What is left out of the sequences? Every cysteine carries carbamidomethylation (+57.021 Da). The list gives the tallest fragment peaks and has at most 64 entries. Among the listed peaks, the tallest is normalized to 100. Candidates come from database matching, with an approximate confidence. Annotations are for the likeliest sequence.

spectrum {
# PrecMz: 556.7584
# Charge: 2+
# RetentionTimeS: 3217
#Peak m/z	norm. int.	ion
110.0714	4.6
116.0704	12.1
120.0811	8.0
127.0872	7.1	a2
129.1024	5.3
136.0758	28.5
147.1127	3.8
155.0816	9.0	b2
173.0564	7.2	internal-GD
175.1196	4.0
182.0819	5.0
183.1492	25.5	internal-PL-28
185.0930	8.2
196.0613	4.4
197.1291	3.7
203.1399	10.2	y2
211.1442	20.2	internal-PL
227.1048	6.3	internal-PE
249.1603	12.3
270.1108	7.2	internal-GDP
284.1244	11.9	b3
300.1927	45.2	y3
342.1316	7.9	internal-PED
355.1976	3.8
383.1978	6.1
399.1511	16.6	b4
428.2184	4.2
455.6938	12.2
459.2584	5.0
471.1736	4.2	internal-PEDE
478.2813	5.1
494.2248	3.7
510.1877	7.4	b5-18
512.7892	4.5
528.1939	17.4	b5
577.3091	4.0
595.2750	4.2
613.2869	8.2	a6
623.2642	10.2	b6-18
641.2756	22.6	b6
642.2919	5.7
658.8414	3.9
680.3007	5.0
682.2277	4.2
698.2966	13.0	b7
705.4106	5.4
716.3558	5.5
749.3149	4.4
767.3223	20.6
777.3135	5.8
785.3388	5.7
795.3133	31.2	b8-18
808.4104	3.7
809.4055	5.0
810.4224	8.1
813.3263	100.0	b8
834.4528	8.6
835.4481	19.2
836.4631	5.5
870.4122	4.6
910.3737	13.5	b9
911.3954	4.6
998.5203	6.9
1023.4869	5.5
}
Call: GPEDEIGDPLA
Match confidence: 0.98
Lower-ranked matches: none found
Modifications: none; Molecular formula: C47H73N11O20; Calculated monoisotopic mass: 1111.5033 Da; Precursor mass error: -1.0 ppm; Matched intensity: 58%; Bonds covered: 8 of 10; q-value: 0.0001; Protein match: Prolow-density lipoprotein receptor-related protein 1 (Lrp1, Q91ZX7); Taxon: Mus musculus; Precursor neutral mass: 1111.502 Da; Order not fixed by the main ion series: G1-P2, L10-A11

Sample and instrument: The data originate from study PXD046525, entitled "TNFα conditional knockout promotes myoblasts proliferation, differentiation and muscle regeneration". Sample organism: Mus musculus. Experimental condition: material: primary myoblasts; genotype: floxed control (Tnf flox); time: 2 days differentiation; extract: cytoplasmic protein fraction. Enzyme: trypsin. Instrument: Orbitrap Exploris 480, HCD.